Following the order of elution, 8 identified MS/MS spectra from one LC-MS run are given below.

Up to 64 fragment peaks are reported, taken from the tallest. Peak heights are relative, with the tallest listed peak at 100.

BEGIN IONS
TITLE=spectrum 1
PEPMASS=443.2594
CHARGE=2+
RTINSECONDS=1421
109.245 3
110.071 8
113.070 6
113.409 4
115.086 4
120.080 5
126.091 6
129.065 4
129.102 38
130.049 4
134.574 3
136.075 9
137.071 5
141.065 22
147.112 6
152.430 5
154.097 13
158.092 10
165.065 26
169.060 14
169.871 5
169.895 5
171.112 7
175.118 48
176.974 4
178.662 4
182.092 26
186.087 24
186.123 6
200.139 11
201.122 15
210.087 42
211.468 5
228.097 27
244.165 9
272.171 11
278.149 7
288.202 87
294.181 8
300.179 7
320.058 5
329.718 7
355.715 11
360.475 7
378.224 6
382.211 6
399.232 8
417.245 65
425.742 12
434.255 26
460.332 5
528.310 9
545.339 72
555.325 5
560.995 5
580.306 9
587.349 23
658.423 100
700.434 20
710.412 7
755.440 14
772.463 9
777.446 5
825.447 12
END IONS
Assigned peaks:
158.092	y1-NH3
175.118	y1
210.087	b2-H2O
228.097	b2
288.202	y2
329.718	y5 2+
378.224	y6-NH3 2+
399.232	y3-H2O
417.245	y3
434.255	precursor-H2O 2+
528.310	y4-NH3
545.339	y4
580.306	b5-H2O
658.423	y5
755.440	y6-NH3
772.463	y6
Possible identities:
1. (+42.01)-ANLKEIR [0.99]
Calculated mass: 884.5080 Da
Cleavages seen: 6 of 6
Protein match: ATP synthase gamma chain (atpG, A5FL19)

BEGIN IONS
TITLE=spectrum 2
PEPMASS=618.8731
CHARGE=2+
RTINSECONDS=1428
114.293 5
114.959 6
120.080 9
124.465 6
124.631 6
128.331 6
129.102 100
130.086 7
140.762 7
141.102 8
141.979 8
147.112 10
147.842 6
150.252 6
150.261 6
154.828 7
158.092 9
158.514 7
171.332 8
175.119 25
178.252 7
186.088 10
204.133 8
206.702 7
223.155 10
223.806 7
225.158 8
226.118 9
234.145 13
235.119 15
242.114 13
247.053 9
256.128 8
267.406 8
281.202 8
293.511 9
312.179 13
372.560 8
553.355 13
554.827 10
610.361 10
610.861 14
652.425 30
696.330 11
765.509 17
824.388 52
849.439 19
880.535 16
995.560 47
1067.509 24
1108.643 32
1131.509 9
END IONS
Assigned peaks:
158.092	y1-NH3
175.119	y1
225.158	b2-NH3
312.179	y2
553.355	y4
554.827	y9 2+
610.361	precursor-NH3 2+
610.861	precursor-NH3 2+ 13C
652.425	y5
765.509	y6
880.535	y7
995.560	y8
1108.643	y9
Possible identities:
1. KLDDIVIKHR [0.99]
Calculated mass: 1235.7350 Da
Cleavages seen: 8 of 9
Protein match: UspA domain protein (Fjoh_2708, A5FGE1)
Apparently also in the isolation window: APGSVGASSYPSR, charge 2, m/z 618.30; its peaks: b3 226.118, y6 696.330, y8 824.388, y11 1067.509

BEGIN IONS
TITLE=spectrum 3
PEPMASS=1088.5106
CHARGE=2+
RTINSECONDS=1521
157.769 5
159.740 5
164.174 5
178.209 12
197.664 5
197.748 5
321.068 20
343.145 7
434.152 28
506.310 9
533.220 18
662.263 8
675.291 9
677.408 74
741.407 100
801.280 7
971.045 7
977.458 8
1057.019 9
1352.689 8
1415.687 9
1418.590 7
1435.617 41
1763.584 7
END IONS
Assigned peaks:
321.068	b2
434.152	b3
533.220	b4
662.263	b5
677.408	y6-CH4SO
741.407	y6
1415.687	y13
1418.590	b13-NH3
1435.617	b13
Possible identities:
1. C(+57.02)C(+57.02)LVEVSKGSEADPRPM(+15.99)PK [0.90]
Calculated mass: 2175.0122 Da
Cleavages seen: 6 of 18
Protein match: NADH dehydrogenase subunit G (nuoG, A5FKK1)

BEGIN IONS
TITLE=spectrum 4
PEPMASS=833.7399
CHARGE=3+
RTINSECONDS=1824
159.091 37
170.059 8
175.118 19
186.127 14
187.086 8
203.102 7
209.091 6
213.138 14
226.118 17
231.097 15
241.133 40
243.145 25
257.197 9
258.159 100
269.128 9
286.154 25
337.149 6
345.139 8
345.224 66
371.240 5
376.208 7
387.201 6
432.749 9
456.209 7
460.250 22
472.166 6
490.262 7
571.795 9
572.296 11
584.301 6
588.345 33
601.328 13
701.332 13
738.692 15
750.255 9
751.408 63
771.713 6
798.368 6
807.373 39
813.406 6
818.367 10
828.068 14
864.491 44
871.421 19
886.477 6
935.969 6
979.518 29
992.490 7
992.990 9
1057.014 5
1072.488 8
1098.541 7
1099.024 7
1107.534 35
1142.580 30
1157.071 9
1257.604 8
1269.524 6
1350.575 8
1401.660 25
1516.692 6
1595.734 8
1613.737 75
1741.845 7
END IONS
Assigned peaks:
159.091	Imm-W
175.118	y1
203.102	internal TE-CO
231.097	internal TE
243.145	internal NK
257.197	internal KK
258.159	a2
286.154	b2
345.139	internal TEN
345.224	y3
371.240	internal NKK
376.208	y6 2+
387.201	b3
432.749	y7 2+
460.250	y4
472.166	internal PDGSD
490.262	y8 2+
571.795	y9 2+
572.296	y9 2+ 13C
588.345	y5
701.332	y12 2+
738.692	y19 3+
751.408	y6
771.713	y20 3+
798.368	y14-H2O 2+
807.373	y14 2+
818.367	b14 2+
828.068	precursor-NH3 3+
864.491	y7
871.421	y15 2+
886.477	b7
979.518	y8
992.490	y17 2+
992.990	y17 2+ 13C
1057.014	y18 2+
1099.024	y19-NH3 2+
1107.534	y19 2+
1142.580	y9
1157.071	y20 2+
1257.604	y10
1401.660	y12
1516.692	y13
1595.734	y14-H2O
1613.737	y14
1741.845	y15
Possible identities:
1. WVTENKKPDGSDYDIYKDGLR [0.99]
Calculated mass: 2498.2078 Da
Cleavages seen: 17 of 20
Protein match: Candidate bifunctional family GT51 beta-glycosyltransferase/PBP transpeptidase (Candidate murein polymerase) Glycosyltransferase family 51 (Fjoh_0889, A5FLJ8)

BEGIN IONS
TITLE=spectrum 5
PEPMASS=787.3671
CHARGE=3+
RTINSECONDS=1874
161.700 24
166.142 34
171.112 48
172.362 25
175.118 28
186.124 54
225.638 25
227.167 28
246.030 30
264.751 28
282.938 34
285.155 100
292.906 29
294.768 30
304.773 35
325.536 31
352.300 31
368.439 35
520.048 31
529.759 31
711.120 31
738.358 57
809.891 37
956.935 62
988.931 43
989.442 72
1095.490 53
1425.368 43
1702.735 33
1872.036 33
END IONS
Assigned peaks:
171.112	b2
285.155	b3
738.358	y6
809.891	y13 2+
956.935	y16-CH4SO 2+
988.931	y16 2+
1095.490	y18 2+
Possible identities:
1. AVNVDNEKEM(+15.99)YEAIC(+57.02)KTMAK [0.85]
Calculated mass: 2359.0858 Da
Cleavages seen: 5 of 19
Protein match: Citrate synthase (Fjoh_0367, A5FN11)

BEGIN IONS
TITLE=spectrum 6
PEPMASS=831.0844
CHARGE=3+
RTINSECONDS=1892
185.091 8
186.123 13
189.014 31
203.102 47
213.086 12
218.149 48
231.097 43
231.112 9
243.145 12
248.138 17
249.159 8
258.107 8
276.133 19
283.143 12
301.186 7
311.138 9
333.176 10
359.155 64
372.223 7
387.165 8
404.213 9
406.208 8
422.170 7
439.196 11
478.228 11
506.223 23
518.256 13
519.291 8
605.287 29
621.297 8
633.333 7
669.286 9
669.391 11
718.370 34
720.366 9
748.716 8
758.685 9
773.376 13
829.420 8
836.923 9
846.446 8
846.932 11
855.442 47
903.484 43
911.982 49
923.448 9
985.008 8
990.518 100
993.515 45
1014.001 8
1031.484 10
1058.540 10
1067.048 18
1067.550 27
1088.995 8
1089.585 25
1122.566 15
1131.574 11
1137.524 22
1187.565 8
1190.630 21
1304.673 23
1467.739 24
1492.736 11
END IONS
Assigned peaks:
186.123	internal GK
203.102	a2
213.086	b2-H2O
218.149	y2
231.097	b2
243.145	internal GGK
248.138	internal QF-CO
258.107	internal EQ
276.133	internal QF
283.143	internal FY-CO
311.138	internal FY
333.176	y3
359.155	b3
372.223	internal VSGK
404.213	y4
406.208	internal KYN
439.196	internal QFY
478.228	a4
506.223	b4
518.256	y5
605.287	y6
669.286	b5
718.370	y7
846.932	y17-NH3 2+
855.442	y17 2+
903.484	y9
911.982	y18 2+
985.008	y19-NH3 2+
990.518	y10
993.515	y19 2+
1058.540	y20-NH3 2+
1067.048	y20 2+
1067.550	y20 2+ 13C
1089.585	y11
1122.566	y21-NH3 2+
1187.565	b10
1190.630	y12
1304.673	y13
1467.739	y14
Possible identities:
1. TEQFYLGGKYNTVSGKLSNADAK [0.99]
Calculated mass: 2490.2391 Da
Cleavages seen: 17 of 22
Protein match: Porin (Fjoh_1779, A5FJ03)

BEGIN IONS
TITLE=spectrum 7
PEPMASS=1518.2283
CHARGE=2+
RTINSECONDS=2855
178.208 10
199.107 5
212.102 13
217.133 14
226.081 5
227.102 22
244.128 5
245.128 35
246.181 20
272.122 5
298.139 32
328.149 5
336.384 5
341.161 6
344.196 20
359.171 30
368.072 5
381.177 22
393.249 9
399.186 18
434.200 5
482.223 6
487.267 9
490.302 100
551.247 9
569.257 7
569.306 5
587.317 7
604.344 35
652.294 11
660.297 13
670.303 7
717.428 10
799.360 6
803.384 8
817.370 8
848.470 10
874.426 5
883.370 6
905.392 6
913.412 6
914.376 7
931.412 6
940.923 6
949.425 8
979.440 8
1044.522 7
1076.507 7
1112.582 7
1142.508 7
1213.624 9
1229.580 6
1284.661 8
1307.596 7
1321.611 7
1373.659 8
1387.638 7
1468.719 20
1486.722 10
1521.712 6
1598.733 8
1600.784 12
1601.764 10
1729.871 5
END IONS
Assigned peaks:
199.107	internal TP
212.102	internal NP
217.133	internal PF-CO
227.102	internal PE
245.128	internal PF
246.181	y2
272.122	b3-H2O
298.139	internal PEA
328.149	internal TPE
344.196	internal PFV
359.171	internal FNP
393.249	y3
399.186	internal TPEA
434.200	internal ATFN
487.267	internal PNFK
490.302	y4
569.257	b6-H2O
587.317	y5-NH3
604.344	y5
660.297	internal PEATFN
670.303	b7-H2O
717.428	y6
803.384	internal PNFKNW(+15.99)
817.370	b8-H2O
848.470	y7
931.412	b9-H2O
949.425	b9
1112.582	y9
1142.508	b11-H2O
1213.624	y10
1284.661	y11
1307.596	b12
1373.659	y23 2+
1468.719	y12-H2O
1486.722	y12
1600.784	y13
Possible identities:
1. TSTPEATFNPNFKNW(+15.99)ATTYMINPFVK [0.98]
Calculated mass: 3034.4535 Da
Cleavages seen: 14 of 25
Protein match: Porin (Fjoh_1779, A5FJ03)

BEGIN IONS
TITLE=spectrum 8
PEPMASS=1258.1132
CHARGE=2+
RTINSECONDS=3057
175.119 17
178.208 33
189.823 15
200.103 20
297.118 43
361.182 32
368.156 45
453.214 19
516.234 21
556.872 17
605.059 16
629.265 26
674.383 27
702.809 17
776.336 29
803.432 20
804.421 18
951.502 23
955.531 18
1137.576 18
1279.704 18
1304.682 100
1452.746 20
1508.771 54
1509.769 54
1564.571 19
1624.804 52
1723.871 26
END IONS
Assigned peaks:
175.119	y1
200.103	b2
297.118	b3-NH3
361.182	y3
368.156	b4-NH3
629.265	b6-NH3
674.383	y6
776.336	b7-NH3
1304.682	y11
1508.771	y13
1509.769	y13 13C
Possible identities:
1. QANAFNFVDGFPEKFETLVGER [0.90]
Calculated mass: 2514.2179 Da
Cleavages seen: 6 of 21
Protein match: ABC transporter related (Fjoh_2815, A5FG40)

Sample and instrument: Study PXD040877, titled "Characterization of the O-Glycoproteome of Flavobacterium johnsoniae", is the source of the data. Species: Flavobacterium johnsoniae UW101. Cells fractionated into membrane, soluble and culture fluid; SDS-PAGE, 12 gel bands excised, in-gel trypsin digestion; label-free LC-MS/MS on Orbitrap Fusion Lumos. Recorded for this sample: strain: UW101; extract: SDS-PAGE gel bands, trypsin digest. The protease used was trypsin. What were the spectra measured on? Orbitrap Fusion Lumos.